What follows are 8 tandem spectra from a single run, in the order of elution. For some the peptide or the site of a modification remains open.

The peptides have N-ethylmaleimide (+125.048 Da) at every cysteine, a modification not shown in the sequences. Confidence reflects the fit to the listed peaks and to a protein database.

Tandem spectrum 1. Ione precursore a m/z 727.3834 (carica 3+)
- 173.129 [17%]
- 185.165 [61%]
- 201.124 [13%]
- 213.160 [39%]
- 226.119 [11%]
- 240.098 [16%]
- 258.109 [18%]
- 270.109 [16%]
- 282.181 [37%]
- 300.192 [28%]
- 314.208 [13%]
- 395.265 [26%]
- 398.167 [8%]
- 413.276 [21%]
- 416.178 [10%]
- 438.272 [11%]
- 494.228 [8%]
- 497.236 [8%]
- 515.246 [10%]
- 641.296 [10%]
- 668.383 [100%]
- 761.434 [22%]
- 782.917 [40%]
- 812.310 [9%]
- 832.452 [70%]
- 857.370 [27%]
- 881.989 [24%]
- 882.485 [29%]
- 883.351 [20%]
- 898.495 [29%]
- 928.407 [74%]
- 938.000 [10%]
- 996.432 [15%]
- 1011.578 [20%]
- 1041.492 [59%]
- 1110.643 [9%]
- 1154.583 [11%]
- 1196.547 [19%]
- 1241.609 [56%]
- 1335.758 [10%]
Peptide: GTEQVVNDPQVLHSVMVGLR with an M+2 precursor
Match confidence: 0.90
Competing matches: none
Modified residues: none; Explained intensity: 40%; Measured neutral mass: 2179.128 Da (M+2 peak); Order not fixed by the main ion series: G1-Q4, N7-D8, P9-Q10, S14-R20
Peak annotations:
- 173.129 [17%] (?)
- 185.165 [61%] (?)
- 201.124 [13%] (?)
- 213.160 [39%] (?)
- 226.119 [11%] (?)
- 240.098 [16%] (?)
- 258.109 [18%] (?)
- 270.109 [16%] (b3-H2O)
- 282.181 [37%] (?)
- 300.192 [28%] (?)
- 314.208 [13%] (?)
- 395.265 [26%] (?)
- 398.167 [8%] (b4-H2O)
- 413.276 [21%] (?)
- 416.178 [10%] (b4)
- 438.272 [11%] (internal PQVL)
- 494.228 [8%] (?)
- 497.236 [8%] (b5-H2O)
- 515.246 [10%] (b5)
- 641.296 [10%] (?)
- 668.383 [100%] (y12^2)
- 761.434 [22%] (y7)
- 782.917 [40%] (y14^2)
- 812.310 [9%] (?)
- 832.452 [70%] (y15^2)
- 857.370 [27%] (?)
- 881.989 [24%] (y16^2)
- 882.485 [29%] (y16^2 M+1)
- 883.351 [20%] (?)
- 898.495 [29%] (y8)
- 928.407 [74%] (?)
- 938.000 [10%] (?)
- 996.432 [15%] (?)
- 1011.578 [20%] (y9)
- 1041.492 [59%] (?)
- 1110.643 [9%] (y10)
- 1154.583 [11%] (?)
- 1196.547 [19%] (?)
- 1241.609 [56%] (?)
- 1335.758 [10%] (y12)

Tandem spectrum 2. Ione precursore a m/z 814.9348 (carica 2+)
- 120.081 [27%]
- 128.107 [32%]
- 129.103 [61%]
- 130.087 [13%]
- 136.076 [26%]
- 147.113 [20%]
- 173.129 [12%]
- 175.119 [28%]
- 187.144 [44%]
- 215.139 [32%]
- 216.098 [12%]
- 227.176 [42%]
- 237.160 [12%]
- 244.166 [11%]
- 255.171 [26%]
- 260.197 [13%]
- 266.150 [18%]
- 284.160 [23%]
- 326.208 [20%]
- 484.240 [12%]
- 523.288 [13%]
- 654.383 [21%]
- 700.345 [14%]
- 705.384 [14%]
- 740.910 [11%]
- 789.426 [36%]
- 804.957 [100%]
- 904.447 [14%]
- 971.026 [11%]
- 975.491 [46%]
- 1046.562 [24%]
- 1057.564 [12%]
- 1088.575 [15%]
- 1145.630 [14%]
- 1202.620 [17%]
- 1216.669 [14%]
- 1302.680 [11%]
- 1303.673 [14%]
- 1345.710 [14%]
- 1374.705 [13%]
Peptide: (ac)-LQEAVNNITNTLTR
Match confidence: 0.35
Competing matches: anything else - 0.65
Measured neutral mass: 1627.855 Da
Peak annotations:
- 120.081 [27%] (?)
- 128.107 [32%] (a1)
- 129.103 [61%] (?)
- 130.087 [13%] (?)
- 136.076 [26%] (?)
- 147.113 [20%] (?)
- 173.129 [12%] (?)
- 175.119 [28%] (y1)
- 187.144 [44%] (?)
- 215.139 [32%] (?)
- 216.098 [12%] (?)
- 227.176 [42%] (?)
- 237.160 [12%] (?)
- 244.166 [11%] (?)
- 255.171 [26%] (?)
- 260.197 [13%] (?)
- 266.150 [18%] (b2-H2O)
- 284.160 [23%] (b2)
- 326.208 [20%] (?)
- 484.240 [12%] (b4)
- 523.288 [13%] (?)
- 654.383 [21%] (?)
- 700.345 [14%] (?)
- 705.384 [14%] (y6)
- 740.910 [11%] (?)
- 789.426 [36%] (?)
- 804.957 [100%] (?)
- 904.447 [14%] (?)
- 971.026 [11%] (?)
- 975.491 [46%] (?)
- 1046.562 [24%] (y9)
- 1057.564 [12%] (?)
- 1088.575 [15%] (?)
- 1145.630 [14%] (y10)
- 1202.620 [17%] (?)
- 1216.669 [14%] (y11)
- 1302.680 [11%] (?)
- 1303.673 [14%] (?)
- 1345.710 [14%] (y12)
- 1374.705 [13%] (?)

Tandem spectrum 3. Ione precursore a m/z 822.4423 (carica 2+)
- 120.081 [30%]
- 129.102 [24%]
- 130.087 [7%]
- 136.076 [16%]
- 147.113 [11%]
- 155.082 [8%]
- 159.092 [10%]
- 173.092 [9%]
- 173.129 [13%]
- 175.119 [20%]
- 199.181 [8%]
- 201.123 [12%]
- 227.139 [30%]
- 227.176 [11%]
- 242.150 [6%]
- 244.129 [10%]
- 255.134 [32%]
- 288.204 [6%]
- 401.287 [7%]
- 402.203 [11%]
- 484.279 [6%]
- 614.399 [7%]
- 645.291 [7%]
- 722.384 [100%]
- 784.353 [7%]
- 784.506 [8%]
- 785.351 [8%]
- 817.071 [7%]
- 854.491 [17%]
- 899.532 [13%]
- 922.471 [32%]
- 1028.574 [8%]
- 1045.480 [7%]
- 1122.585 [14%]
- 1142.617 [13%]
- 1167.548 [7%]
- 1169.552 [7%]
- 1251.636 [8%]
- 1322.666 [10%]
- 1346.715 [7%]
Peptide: LSPGFNQ(deam)DAVNVILR
Match confidence: 0.98
Competing matches: none
Modified residues: deamidation on Q7; Explained intensity: 47%; Measured neutral mass: 1642.870 Da; Order not fixed by the main ion series: L1-S2, G4-F5, A9-V10, N11-V12
Peak annotations:
- 120.081 [30%] (imm(F))
- 129.102 [24%] (?)
- 130.087 [7%] (?)
- 136.076 [16%] (?)
- 147.113 [11%] (?)
- 155.082 [8%] (internal PG)
- 159.092 [10%] (?)
- 173.092 [9%] (?)
- 173.129 [13%] (a2)
- 175.119 [20%] (y1)
- 199.181 [8%] (internal IL-CO)
- 201.123 [12%] (b2)
- 227.139 [30%] (?)
- 227.176 [11%] (internal IL)
- 242.150 [6%] (?)
- 244.129 [10%] (?)
- 255.134 [32%] (?)
- 288.204 [6%] (y2)
- 401.287 [7%] (y3)
- 402.203 [11%] (?)
- 484.279 [6%] (?)
- 614.399 [7%] (y5)
- 645.291 [7%] (?)
- 722.384 [100%] (y13^2)
- 784.353 [7%] (?)
- 784.506 [8%] (y7)
- 785.351 [8%] (?)
- 817.071 [7%] (?)
- 854.491 [17%] (?)
- 899.532 [13%] (y8)
- 922.471 [32%] (?)
- 1028.574 [8%] (y9)
- 1045.480 [7%] (?)
- 1122.585 [14%] (?)
- 1142.617 [13%] (y10)
- 1167.548 [7%] (?)
- 1169.552 [7%] (?)
- 1251.636 [8%] (?)
- 1322.666 [10%] (?)
- 1346.715 [7%] (y12)

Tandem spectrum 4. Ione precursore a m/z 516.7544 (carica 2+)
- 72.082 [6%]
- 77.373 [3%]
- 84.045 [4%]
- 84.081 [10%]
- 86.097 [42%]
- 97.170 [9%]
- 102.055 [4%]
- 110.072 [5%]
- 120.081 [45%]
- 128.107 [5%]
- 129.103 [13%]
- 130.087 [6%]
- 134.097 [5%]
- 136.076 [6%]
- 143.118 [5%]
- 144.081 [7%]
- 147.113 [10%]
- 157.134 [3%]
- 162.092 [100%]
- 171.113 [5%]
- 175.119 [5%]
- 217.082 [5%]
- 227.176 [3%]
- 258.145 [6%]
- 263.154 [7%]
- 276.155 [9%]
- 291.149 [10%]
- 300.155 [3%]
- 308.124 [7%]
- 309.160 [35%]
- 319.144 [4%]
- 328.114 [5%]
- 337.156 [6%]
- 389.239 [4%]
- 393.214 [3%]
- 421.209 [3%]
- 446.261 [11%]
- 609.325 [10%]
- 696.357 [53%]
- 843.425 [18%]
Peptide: (ac)-FFSYGLEK
Match confidence: 0.85
Competing matches: anything else - 0.15
Modified residues: acetylation on the N-terminus; Explained intensity: 84%; Measured neutral mass: 1031.494 Da; Order not fixed by the main ion series: none
Peak annotations:
- 72.082 [6%] (?)
- 77.373 [3%] (?)
- 84.045 [4%] (imm(E-H2O))
- 84.081 [10%] (imm(K-NH3))
- 86.097 [42%] (imm(L/I))
- 97.170 [9%] (?)
- 102.055 [4%] (imm(E))
- 110.072 [5%] (?)
- 120.081 [45%] (imm(F))
- 128.107 [5%] (?)
- 129.103 [13%] (y1-H2O)
- 130.087 [6%] (y1-NH3)
- 134.097 [5%] (?)
- 136.076 [6%] (imm(Y))
- 143.118 [5%] (internal GL-CO)
- 144.081 [7%] (?)
- 147.113 [10%] (y1)
- 157.134 [3%] (?)
- 162.092 [100%] (a1)
- 171.113 [5%] (internal GL)
- 175.119 [5%] (?)
- 217.082 [5%] (?)
- 227.176 [3%] (?)
- 258.145 [6%] (y2-H2O)
- 263.154 [7%] (?)
- 276.155 [9%] (y2)
- 291.149 [10%] (?)
- 300.155 [3%] (internal GLE)
- 308.124 [7%] (internal SYG)
- 309.160 [35%] (a2)
- 319.144 [4%] (b2-H2O)
- 328.114 [5%] (?)
- 337.156 [6%] (b2)
- 389.239 [4%] (y3)
- 393.214 [3%] (?)
- 421.209 [3%] (internal SYGL)
- 446.261 [11%] (y4)
- 609.325 [10%] (y5)
- 696.357 [53%] (y6)
- 843.425 [18%] (y7)

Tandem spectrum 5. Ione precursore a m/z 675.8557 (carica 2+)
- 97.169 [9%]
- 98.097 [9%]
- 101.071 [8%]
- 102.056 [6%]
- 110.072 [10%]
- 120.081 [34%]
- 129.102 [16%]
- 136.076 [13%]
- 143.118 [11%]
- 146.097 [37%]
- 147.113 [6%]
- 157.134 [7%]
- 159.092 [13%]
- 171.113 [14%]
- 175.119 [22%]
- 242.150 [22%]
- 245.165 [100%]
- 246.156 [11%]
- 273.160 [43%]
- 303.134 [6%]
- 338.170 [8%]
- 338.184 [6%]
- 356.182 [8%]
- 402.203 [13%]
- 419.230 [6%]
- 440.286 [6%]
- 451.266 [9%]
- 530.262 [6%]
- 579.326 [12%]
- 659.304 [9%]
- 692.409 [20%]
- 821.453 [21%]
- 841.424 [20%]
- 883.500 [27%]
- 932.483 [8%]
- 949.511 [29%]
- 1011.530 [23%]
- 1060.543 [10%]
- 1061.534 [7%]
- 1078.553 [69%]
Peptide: (+26)-VFEQELQLYR
Match confidence: 0.65
Competing matches: anything else - 0.35
Measured neutral mass: 1349.697 Da
Peak annotations:
- 97.169 [9%] (?)
- 98.097 [9%] (a1)
- 101.071 [8%] (imm(Q))
- 102.056 [6%] (imm(E))
- 110.072 [10%] (?)
- 120.081 [34%] (imm(F))
- 129.102 [16%] (?)
- 136.076 [13%] (imm(Y))
- 143.118 [11%] (?)
- 146.097 [37%] (?)
- 147.113 [6%] (?)
- 157.134 [7%] (?)
- 159.092 [13%] (?)
- 171.113 [14%] (?)
- 175.119 [22%] (y1)
- 242.150 [22%] (internal LQ)
- 245.165 [100%] (a2)
- 246.156 [11%] (?)
- 273.160 [43%] (b2)
- 303.134 [6%] (?)
- 338.170 [8%] (?)
- 338.184 [6%] (y2)
- 356.182 [8%] (?)
- 402.203 [13%] (b3)
- 419.230 [6%] (?)
- 440.286 [6%] (?)
- 451.266 [9%] (y3)
- 530.262 [6%] (b4)
- 579.326 [12%] (y4)
- 659.304 [9%] (b5)
- 692.409 [20%] (y5)
- 821.453 [21%] (y6)
- 841.424 [20%] (?)
- 883.500 [27%] (?)
- 932.483 [8%] (y7-NH3)
- 949.511 [29%] (y7)
- 1011.530 [23%] (?)
- 1060.543 [10%] (y8-H2O)
- 1061.534 [7%] (y8-NH3)
- 1078.553 [69%] (y8)

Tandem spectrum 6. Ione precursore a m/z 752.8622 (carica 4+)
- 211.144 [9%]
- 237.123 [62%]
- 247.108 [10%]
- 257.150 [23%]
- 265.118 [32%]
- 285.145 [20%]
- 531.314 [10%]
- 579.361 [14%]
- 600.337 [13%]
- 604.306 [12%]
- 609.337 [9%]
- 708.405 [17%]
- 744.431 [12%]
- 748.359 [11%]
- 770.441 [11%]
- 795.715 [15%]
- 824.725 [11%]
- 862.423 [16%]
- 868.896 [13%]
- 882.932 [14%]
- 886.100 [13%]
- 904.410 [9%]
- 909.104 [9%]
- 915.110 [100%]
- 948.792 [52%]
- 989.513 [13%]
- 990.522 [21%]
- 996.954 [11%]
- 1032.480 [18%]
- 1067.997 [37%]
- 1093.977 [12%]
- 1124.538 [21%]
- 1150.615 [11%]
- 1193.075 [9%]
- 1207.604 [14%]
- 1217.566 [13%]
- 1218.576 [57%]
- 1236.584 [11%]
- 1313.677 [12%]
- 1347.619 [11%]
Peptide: YTSALSHLAACGEQHYEEALEYIRK with an M+1 precursor
Match confidence: 0.99
Competing matches: none
Modified residues: only the fixed ones; Explained intensity: 65%; Measured neutral mass: 3007.420 Da (M+1 peak); Order not fixed by the main ion series: G12-H15, E17-A19, Y22-K25
Peak annotations:
- 211.144 [9%] (?)
- 237.123 [62%] (a2)
- 247.108 [10%] (b2-H2O)
- 257.150 [23%] (?)
- 265.118 [32%] (b2)
- 285.145 [20%] (?)
- 531.314 [10%] (?)
- 579.361 [14%] (y4)
- 600.337 [13%] (?)
- 604.306 [12%] (?)
- 609.337 [9%] (?)
- 708.405 [17%] (y5)
- 744.431 [12%] (?)
- 748.359 [11%] (prec-NH3^4)
- 770.441 [11%] (?)
- 795.715 [15%] (y19^3)
- 824.725 [11%] (y20^3)
- 862.423 [16%] (y21^3)
- 868.896 [13%] (?)
- 882.932 [14%] (y14^2)
- 886.100 [13%] (y22^3)
- 904.410 [9%] (?)
- 909.104 [9%] (?)
- 915.110 [100%] (y23^3)
- 948.792 [52%] (y24^3)
- 989.513 [13%] (?)
- 990.522 [21%] (?)
- 996.954 [11%] (y15^2)
- 1032.480 [18%] (y16^2)
- 1067.997 [37%] (y17^2)
- 1093.977 [12%] (b19^2)
- 1124.538 [21%] (y18^2)
- 1150.615 [11%] (y9)
- 1193.075 [9%] (y19^2)
- 1207.604 [14%] (?)
- 1217.566 [13%] (?)
- 1218.576 [57%] (?)
- 1236.584 [11%] (y20^2)
- 1313.677 [12%] (y10)
- 1347.619 [11%] (?)

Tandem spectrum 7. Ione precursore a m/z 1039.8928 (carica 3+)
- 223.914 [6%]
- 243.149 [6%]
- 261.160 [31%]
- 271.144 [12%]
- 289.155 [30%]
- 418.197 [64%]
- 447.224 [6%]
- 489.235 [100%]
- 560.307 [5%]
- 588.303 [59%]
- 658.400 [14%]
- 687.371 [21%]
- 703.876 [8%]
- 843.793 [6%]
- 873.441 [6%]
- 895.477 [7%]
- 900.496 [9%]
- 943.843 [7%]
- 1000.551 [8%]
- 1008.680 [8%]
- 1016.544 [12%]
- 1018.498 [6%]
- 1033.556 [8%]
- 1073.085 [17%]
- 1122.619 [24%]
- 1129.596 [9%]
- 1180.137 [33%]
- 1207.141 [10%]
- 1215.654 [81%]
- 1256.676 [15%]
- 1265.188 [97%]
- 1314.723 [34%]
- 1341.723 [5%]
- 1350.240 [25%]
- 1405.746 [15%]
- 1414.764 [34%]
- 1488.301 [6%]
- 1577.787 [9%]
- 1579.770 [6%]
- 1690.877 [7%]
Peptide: not identified
Measured neutral mass: 3116.657 Da

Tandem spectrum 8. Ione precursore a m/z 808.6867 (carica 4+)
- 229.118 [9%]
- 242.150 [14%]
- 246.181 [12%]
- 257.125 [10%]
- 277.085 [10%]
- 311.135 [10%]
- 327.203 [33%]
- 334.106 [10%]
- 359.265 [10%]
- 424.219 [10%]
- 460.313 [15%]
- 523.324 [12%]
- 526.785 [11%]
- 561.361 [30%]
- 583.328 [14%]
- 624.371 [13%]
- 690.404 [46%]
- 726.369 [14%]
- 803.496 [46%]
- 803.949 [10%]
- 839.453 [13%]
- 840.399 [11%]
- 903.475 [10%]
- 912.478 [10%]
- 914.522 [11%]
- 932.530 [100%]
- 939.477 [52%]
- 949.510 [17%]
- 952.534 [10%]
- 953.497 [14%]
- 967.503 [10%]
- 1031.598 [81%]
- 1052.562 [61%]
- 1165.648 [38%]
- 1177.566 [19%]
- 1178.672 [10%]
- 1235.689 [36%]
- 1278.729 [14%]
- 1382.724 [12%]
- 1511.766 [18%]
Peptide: VLNPVTGEEILLQQAIEM(ox)GFVELETTLVK with an M+2 precursor
Match confidence: 0.90
Competing matches: VLNPVTGEEILLQ(deam)QAIEM(ox)GFVELETTLVK with an M+1 precursor - 0.05
A deamidated peptide is hard to tell from a heavier isotope of the unmodified one.
Modified residues: oxidation on M18; Explained intensity: 77%; Measured neutral mass: 3230.718 Da (M+2 peak); Order not fixed by the main ion series: V1-N3, P4-V5, G7-E9, Q14-I16, E22-L23, V28-K29
Peak annotations (top candidate):
- 229.118 [9%] (internal VE)
- 242.150 [14%] (internal LQ)
- 246.181 [12%] (y2)
- 257.125 [10%] (internal QQ)
- 277.085 [10%] (internal EM(ox))
- 311.135 [10%] (?)
- 327.203 [33%] (b3)
- 334.106 [10%] (internal EM(ox)G)
- 359.265 [10%] (y3)
- 424.219 [10%] (?)
- 460.313 [15%] (y4)
- 523.324 [12%] (b5)
- 526.785 [11%] (?)
- 561.361 [30%] (y5)
- 583.328 [14%] (?)
- 624.371 [13%] (b6)
- 690.404 [46%] (y6)
- 726.369 [14%] (?)
- 803.496 [46%] (?)
- 803.949 [10%] (?)
- 839.453 [13%] (?)
- 840.399 [11%] (?)
- 903.475 [10%] (y16-H2O^2)
- 912.478 [10%] (y16^2)
- 914.522 [11%] (y8-H2O)
- 932.530 [100%] (y8)
- 939.477 [52%] (b9)
- 949.510 [17%] (?)
- 952.534 [10%] (?)
- 953.497 [14%] (?)
- 967.503 [10%] (y17-H2O^2)
- 1031.598 [81%] (y9)
- 1052.562 [61%] (b10)
- 1165.648 [38%] (b11)
- 1177.566 [19%] (?)
- 1178.672 [10%] (y10)
- 1235.689 [36%] (y11)
- 1278.729 [14%] (b12)
- 1382.724 [12%] (y12)
- 1511.766 [18%] (y13)

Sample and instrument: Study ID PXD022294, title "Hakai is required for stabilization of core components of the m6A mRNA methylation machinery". The sample analysed here came from Drosophila melanogaster. Sample details: strain: S2R+; material: cells; genotype: control knockdown (lacZ dsRNA). Enzyme used for proteolysis: trypsin. The instrument in this experiment was Q Exactive Plus; ions were fragmented by HCD.